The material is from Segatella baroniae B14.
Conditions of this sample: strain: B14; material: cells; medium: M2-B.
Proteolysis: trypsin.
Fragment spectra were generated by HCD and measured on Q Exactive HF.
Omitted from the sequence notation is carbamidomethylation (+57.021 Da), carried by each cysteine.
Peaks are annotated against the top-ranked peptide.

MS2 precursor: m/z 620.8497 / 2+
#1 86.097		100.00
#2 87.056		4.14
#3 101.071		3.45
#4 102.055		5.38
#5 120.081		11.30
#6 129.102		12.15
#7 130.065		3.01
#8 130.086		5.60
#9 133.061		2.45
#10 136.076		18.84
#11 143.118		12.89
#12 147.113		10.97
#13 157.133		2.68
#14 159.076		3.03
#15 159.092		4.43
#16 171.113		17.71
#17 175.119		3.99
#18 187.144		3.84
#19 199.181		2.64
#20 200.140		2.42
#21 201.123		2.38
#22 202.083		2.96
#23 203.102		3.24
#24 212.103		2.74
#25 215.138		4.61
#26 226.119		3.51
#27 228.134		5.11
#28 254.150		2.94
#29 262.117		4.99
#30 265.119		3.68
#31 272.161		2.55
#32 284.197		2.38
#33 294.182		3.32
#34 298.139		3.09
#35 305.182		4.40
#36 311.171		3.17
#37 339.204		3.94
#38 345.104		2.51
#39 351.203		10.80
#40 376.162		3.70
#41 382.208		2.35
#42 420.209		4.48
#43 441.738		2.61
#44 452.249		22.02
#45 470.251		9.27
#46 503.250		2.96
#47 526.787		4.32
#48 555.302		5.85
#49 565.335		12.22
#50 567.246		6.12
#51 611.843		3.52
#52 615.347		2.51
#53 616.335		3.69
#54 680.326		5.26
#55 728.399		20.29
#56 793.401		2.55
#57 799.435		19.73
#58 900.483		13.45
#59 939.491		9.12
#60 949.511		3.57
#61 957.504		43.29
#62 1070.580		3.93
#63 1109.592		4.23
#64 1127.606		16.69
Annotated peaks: 147.113 y(1); 294.182 y(2); 351.203 y(3); 452.249 y(4); 565.335 y(5); 728.399 y(6); 799.435 y(7); 900.483 y(8); 957.504 y(9); 1070.580 y(10); 1127.606 y(11); 171.113 b(2); 284.197 b(3); 129.102 y(1)-H2O; 130.086 y(1)-NH3; 441.738 y(8)-H2O^2; 939.491 y(9)-H2O; 470.251 y(9)-H2O^2; 526.787 y(10)-H2O^2; 1109.592 y(11)-H2O; 555.302 y(11)-H2O^2; 143.118 a(2); 611.843 p-H2O^2; 159.076 internal-GT; 187.144 internal-IT-CO; 215.138 internal-IT; 228.134 internal-GLG; 254.150 internal-LGT-H2O; 272.161 internal-LGT; 86.097 L/I immonium; 120.081 F immonium; 136.076 Y immonium
Sequence: LGLGTAYITGFK, probability 99%
Modified residues: none
Molecular formula: C59H93N13O16
Monoisotopic mass: 1239.6863 Da
Explained intensity: 79%
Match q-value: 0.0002
Stretches of unproven order: none